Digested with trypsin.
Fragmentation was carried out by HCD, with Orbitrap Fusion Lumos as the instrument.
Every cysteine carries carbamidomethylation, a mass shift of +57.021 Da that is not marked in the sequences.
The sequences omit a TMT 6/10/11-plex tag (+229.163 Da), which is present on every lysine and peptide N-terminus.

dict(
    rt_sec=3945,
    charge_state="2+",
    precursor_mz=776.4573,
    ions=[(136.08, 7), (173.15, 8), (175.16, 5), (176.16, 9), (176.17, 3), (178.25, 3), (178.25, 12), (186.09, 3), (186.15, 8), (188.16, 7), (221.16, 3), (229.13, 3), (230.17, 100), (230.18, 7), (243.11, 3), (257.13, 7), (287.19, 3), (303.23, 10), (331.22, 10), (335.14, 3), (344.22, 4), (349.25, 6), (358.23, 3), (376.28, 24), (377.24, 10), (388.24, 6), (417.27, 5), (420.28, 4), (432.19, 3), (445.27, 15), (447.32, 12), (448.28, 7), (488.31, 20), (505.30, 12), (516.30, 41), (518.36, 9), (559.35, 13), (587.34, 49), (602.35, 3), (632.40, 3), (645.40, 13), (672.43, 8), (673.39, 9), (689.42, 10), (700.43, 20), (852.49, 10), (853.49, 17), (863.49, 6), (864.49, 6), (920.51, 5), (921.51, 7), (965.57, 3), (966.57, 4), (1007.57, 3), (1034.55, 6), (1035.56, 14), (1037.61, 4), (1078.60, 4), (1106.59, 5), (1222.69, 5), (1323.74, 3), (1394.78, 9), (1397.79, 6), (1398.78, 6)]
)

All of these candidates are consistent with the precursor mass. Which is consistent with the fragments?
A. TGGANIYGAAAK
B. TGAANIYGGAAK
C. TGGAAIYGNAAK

TGGAAIYGNAAK, candidate C.

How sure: confident
Explained peaks:
Imm-Y	136.08
internal GGA	186.09
tag ion	230.17
internal GNA	243.11
internal NAA	257.13
a1	303.23
b1	331.22
internal YGN	335.14
y1	376.28
b2	388.24
a3	417.27
b3	445.27
y2	447.32
a4	488.31
b4	516.30
y3	518.36
a5	559.35
b5	587.34
y4	632.40
a6	672.43
y5	689.42
b6	700.43
y6	852.49
b7	863.49
b8	920.51
y7	965.57
b9	1034.55